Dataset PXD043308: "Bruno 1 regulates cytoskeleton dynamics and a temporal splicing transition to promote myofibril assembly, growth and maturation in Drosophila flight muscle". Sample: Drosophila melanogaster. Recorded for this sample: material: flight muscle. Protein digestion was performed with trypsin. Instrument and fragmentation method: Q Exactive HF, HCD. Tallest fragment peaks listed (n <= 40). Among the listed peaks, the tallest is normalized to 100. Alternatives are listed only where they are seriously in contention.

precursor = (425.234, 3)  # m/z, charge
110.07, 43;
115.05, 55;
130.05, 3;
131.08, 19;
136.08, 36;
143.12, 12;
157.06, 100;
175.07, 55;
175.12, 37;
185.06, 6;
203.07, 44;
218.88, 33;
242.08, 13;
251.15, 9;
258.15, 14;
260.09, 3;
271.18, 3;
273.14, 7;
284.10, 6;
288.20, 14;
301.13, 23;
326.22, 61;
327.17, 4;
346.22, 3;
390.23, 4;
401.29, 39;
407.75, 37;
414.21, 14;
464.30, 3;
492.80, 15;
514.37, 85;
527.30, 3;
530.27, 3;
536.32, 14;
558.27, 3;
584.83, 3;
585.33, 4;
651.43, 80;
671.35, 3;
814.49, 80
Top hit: SDSGIYHLLLR (near certain, 99%)
Modified residues: none | Molecular formula: C57H92N16O17 | Calculated mass: 1272.6826 Da | Matched intensity: 73% | Bond coverage: 9 of 10 | Protein's organism: Drosophila melanogaster
Labelled peaks: immonium H = 110.07; immonium Y = 136.08; a2 = 175.07; y1 = 175.12; b2-H2O = 185.06; b2 = 203.07; internal DSG-H2O = 242.08; internal HL = 251.15; internal SGI = 258.15; internal DSG = 260.09; y2-NH3 = 271.18; internal YH-CO = 273.14; y2 = 288.20; internal YH = 301.13; y5++ = 326.22; y3 = 401.29; y6++ = 407.75; y7++ = 464.30; y8++ = 492.80; y4 = 514.37; y9++ = 536.32; y10-H2O++ = 584.83; y5 = 651.43; y6 = 814.49